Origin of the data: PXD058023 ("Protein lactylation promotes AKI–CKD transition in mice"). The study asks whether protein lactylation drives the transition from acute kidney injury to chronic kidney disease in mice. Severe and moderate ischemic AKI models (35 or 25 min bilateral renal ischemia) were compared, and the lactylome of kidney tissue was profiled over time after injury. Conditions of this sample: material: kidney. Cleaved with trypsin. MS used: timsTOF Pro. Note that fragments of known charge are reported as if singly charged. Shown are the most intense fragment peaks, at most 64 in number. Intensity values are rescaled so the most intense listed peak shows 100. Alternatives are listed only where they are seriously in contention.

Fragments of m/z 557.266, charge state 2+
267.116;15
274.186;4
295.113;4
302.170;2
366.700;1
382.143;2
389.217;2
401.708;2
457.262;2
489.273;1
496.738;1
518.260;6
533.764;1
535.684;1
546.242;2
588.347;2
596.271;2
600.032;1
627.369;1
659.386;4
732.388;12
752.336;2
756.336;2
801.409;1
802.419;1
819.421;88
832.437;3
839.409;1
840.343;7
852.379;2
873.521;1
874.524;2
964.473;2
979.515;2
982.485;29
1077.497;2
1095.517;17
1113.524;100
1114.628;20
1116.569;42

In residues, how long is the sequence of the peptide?
Its length is 8 residues.

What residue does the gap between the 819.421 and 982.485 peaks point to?
Taking the difference yields 163.064, in agreement with tyrosine (Y), residue mass 163.063.

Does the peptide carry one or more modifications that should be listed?
Yes, this peptide has hydroxyisobutyrylation on K4.

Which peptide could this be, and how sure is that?
MYSK[hydroxyisobutyryl]EDVR, probability 0.90

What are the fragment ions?
1113.524 = parent, 819.421 = y6, 982.485 = y7, 267.116 = a2, 732.388 = y5, 840.343 = b6, 518.260 = y4, 274.186 = y2, 295.113 = b2, 302.170 = internal SK[hydroxyisobutyryl], 401.708 = y6-NH3^2, 389.217 = y3, 964.473 = y7-H2O, 382.143 = b3, 546.242 = internal SK[hydroxyisobutyryl]ED, 596.271 = b4, 801.409 = y6-H2O, 366.700 = y5^2

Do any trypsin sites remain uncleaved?
No, none.

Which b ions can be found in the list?
b2, b3, b4 and b6.